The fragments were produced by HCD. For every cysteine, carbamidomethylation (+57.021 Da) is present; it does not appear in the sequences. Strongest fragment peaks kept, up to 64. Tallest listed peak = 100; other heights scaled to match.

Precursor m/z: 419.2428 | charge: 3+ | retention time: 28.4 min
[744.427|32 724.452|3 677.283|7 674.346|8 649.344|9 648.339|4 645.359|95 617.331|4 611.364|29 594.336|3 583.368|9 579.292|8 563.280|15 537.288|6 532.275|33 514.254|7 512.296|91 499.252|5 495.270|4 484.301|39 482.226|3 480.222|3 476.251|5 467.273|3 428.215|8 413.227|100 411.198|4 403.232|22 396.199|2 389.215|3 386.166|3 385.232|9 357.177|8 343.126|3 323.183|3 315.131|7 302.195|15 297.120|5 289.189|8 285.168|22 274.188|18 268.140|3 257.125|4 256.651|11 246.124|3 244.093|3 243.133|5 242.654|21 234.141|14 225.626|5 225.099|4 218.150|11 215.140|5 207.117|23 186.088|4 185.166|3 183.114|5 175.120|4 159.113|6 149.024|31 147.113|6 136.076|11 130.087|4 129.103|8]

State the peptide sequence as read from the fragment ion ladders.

Precursor m/z 419.2428, charge 3+, neutral mass 1254.707 Da.

From the C-terminus, the y series, with water plus one proton (19.018) as its origin:
y1 147.113: +128.095 = K
y2 218.150: +71.037 = A
y3 289.189: +71.039 = A
y4 403.232: +114.043 = N
y5 532.275: +129.043 = E
y6 645.359: +113.084 = L/I
y7 744.427: +99.068 = V
How far from the last y ion to MH+? 511.29 = residues not identified by this step

b ladder (N-terminus first), start = proton (1.007):
b2 285.168: +284.161 = possibly Q + R (order not shown)
b3 413.227: +128.059 = Q
b4 512.296: +99.069 = V
b5 611.364: +99.068 = V
b6 724.452: +113.088 = L/I

Partial sequence: {284.161}QVVLENAAK. Any L could be I.

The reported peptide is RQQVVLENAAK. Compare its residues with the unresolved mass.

- RQ: calculated 284.160, observed 284.161
Total: 1254.704 Da calculated, 1254.707 Da from the precursor.

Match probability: 99%
Fragment annotation:
y1-H2O+ 129.103
y1-NH3+ 130.087
y1+ 147.113
NA internal 186.088
b3++ 207.117
LE-CO internal 215.140
y2+ 218.150
LE internal 243.133
EN internal 244.093
b4++ 256.651
QQ internal 257.125
b2-NH3+ 268.140
b2+ 285.168
y3+ 289.189
ENA-H2O internal 297.120
ENA internal 315.131
y6++ 323.183
LEN internal 357.177
a3+ 385.232
ENAA internal 386.166
b3-NH3+ 396.199
y4+ 403.232
b3+ 413.227
LENA internal 428.215
a4+ 484.301
b4-NH3+ 495.270
b4+ 512.296
y5+ 532.275
a5+ 583.368
b5-NH3+ 594.336
b5+ 611.364
y6+ 645.359
b6+ 724.452
y7+ 744.427